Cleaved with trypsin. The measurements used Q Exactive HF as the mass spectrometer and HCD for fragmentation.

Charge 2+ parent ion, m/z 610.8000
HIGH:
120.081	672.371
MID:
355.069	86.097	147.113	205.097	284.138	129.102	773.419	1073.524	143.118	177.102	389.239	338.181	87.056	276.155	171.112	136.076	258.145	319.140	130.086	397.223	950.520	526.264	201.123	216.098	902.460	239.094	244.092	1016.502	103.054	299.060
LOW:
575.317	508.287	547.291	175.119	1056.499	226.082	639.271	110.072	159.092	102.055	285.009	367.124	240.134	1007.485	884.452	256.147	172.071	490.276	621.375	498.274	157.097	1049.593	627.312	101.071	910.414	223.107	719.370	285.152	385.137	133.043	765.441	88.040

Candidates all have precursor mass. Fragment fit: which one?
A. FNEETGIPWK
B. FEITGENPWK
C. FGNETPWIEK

(C)
Totals of matched b and y ions: 2 for A, 2 for B and 11 for C.

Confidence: 99%
Peaks accounted for: 86.10 immonium L/I | 87.06 immonium N | 102.06 immonium E | 120.08 immonium F | 129.10 y_1-H2O | 130.09 y_1-NH3 | 147.11 y_1 | 159.09 immonium W | 172.07 internal GN | 177.10 a_2 | 205.10 b_2 | 216.10 internal NE-CO | 226.08 internal NE-H2O | 244.09 internal NE | 258.15 y_2-H2O | 276.16 y_2 | 284.14 internal PW | 319.14 b_3 | 389.24 y_3 | 397.22 internal PWI | 498.27 internal TPWI | 526.26 internal PWIE | 575.32 y_4 | 672.37 y_5 | 773.42 y_6 | 884.45 y_7-H2O | 902.46 y_7 | 1016.50 y_8 | 1073.52 y_9